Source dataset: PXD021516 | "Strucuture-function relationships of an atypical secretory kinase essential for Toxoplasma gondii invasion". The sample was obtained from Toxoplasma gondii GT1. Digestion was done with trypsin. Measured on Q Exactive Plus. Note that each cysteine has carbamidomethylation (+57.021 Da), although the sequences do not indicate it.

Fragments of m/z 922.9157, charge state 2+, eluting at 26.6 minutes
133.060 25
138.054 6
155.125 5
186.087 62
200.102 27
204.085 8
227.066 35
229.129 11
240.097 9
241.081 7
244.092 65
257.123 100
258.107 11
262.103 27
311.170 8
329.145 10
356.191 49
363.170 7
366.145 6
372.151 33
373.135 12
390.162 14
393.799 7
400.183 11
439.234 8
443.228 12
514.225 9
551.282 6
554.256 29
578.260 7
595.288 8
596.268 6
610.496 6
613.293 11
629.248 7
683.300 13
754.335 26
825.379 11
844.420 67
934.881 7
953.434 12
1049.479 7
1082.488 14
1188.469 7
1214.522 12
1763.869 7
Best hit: NAAVSSTPVNQDEAAQEN
Probability correct: 0.90
Monoisotopic mass: 1843.8184 Da | Error: -0.8 ppm | Cleavages seen: 8 of 17 | Protein's organism: Toxoplasma gondii | Order not shown by the fragments: N1-A2, S6-T7, P8-A15
Assigned peaks:
257.123  b3
244.092  y2-H2O
186.087  b2
356.191  b4
372.151  y3-H2O
554.256  int PVNQD
200.102  int AQ
262.103  y2
133.060  y1
390.162  y3
683.300  int PVNQDE
1214.522  y11
373.135  y3-NH3
443.228  b5
258.107  int QE
613.293  b7-H2O
229.129  a3
400.183  int EAAQ
329.145  int AQE
240.097  b3-NH3
514.225  y5-H2O
311.170  int PVN